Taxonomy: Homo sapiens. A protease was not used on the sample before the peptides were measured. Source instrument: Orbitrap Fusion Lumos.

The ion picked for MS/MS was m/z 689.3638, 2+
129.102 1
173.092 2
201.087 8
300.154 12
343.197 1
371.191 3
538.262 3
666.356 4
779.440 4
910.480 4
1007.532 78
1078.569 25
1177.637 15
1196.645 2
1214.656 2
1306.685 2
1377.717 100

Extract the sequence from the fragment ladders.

Precursor: m/z 689.3638; charge: 2+; neutral mass: 1376.713 Da.

y series, C-terminal end first, starting from the mass of water plus a proton (19.018):
y 538.262: +519.244 = a gap that this step does not resolve
y 666.356: +128.094 = K
y 779.440: +113.084 = L/I
y 910.480: +131.040 = M
y 1007.532: +97.052 = P
y 1078.569: +71.037 = A
y 1177.637: +99.068 = V
y 1306.685: +129.048 = E
Last y ion to MH+: 71.04 = A

The b series is read from the N-terminus and starts from a proton (1.007):
b2 201.087: +200.080 = a gap that could be A + E, or C + P
b3 300.154: +99.067 = V
b4 371.191: +71.037 = A
b 1196.645: +825.454 = a gap that this step does not resolve
Last b ion to MH+ minus water: 163.06 = Y

The complement of y 538.262 lies 356.18 from b 1196.645: a gap that this step does not resolve

So far the sequence reads AEVAPMLK<gap 356.18>Y, with masses in place of the unread parts. Each L may be isoleucine.

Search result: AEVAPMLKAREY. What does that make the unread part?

356.18 = ARE (calculated 356.181)
The whole peptide comes to 1376.712 Da, against 1376.713 measured.

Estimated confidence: near certain
Fragment annotation:
y4+	538.26
y5+	666.36
y6+	779.44
y7+	910.48
y8+	1007.53
y9+	1078.57
y10+	1177.64
y11+	1306.69
b2+	201.09
b3+	300.15
b4+	371.19
b11+	1196.65
a2+	173.09
a4+	343.20
precursor+	1377.72